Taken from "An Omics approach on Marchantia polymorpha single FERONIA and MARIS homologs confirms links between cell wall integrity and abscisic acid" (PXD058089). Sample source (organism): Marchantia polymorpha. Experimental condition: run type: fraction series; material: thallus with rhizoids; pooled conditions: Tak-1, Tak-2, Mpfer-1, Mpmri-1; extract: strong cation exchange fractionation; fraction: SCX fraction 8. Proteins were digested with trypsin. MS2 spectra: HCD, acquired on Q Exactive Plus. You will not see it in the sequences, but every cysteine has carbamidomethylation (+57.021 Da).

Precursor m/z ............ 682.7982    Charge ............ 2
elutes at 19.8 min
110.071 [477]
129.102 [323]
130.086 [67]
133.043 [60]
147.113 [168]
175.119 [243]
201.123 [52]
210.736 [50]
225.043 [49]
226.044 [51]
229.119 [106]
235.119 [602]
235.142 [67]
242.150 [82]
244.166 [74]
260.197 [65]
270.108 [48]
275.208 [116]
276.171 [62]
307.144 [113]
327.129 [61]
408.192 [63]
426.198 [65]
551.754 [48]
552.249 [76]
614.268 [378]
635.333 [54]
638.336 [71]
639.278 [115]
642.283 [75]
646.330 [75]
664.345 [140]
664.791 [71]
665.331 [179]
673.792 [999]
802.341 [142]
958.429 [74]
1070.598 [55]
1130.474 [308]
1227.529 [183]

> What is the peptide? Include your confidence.
HPGDGVYSGSTCK (confidence 99%)

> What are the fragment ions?
p-H2O^2+ 673.792, b2 235.119, imm. H 110.071, y12^2+ 614.268, y1-H2O 129.102, y11 1130.474, y12 1227.529, y1 147.113, y7 802.341, y6 639.278, y2 307.144, y5 552.249, y9 958.429, y1-NH3 130.086, internal PGDGV 426.198, y3 408.192, internal PGDG 327.129, imm. C(cam) 133.043, internal PGD 270.108

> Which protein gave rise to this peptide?
Plasma membrane ATPase (AXG93_1731s1010, A0A176VW81), residues 361 to 373; the same sequence is also encoded elsewhere (other genes: 2).

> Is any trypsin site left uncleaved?
No missed sites.